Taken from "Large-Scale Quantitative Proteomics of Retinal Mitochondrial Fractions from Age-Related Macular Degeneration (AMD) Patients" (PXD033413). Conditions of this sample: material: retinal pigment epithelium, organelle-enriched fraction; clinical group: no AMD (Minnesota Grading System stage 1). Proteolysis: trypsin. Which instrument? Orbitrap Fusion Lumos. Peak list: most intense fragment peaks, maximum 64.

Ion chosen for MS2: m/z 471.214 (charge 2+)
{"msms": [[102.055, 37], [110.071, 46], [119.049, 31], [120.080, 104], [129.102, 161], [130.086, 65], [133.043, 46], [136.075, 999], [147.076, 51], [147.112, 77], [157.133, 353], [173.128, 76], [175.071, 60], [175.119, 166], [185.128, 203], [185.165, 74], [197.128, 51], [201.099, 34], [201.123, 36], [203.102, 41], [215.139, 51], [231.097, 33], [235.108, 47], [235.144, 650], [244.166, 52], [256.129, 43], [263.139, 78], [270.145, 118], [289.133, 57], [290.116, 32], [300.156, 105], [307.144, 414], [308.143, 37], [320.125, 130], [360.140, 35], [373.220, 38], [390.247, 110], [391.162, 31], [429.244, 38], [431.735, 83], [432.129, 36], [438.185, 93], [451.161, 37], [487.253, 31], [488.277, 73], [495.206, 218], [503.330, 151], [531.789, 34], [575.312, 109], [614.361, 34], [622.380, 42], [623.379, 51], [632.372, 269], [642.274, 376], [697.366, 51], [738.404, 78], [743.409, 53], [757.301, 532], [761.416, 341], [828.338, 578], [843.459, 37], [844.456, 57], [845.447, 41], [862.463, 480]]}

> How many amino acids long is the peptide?
Peptide length = 8 residues.

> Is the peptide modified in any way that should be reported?
Yes, the peptide carries carbamidomethylation on C7.

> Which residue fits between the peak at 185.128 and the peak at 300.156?
Observed 115.028, residue mass 115.027, matched to aspartate (D).

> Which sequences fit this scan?
IADFGMC(+57.02)K
Certainty: confident

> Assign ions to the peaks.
{"120.080": "Imm-F", "129.102": "y1-H2O", "130.086": "y1-NH3", "133.043": "Imm-C(cam)", "147.112": "y1", "157.133": "a2", "185.128": "b2", "289.133": "y2-H2O", "290.116": "y2-NH3", "300.156": "b3", "307.144": "y2", "320.125": "internal-DFG", "391.162": "internal-ADFG", "438.185": "y3", "451.161": "internal-DFGM", "495.206": "y4", "642.274": "y5", "757.301": "y6", "828.338": "y7"}

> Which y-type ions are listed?
y1, y2, y3, y4, y5, y6 and y7.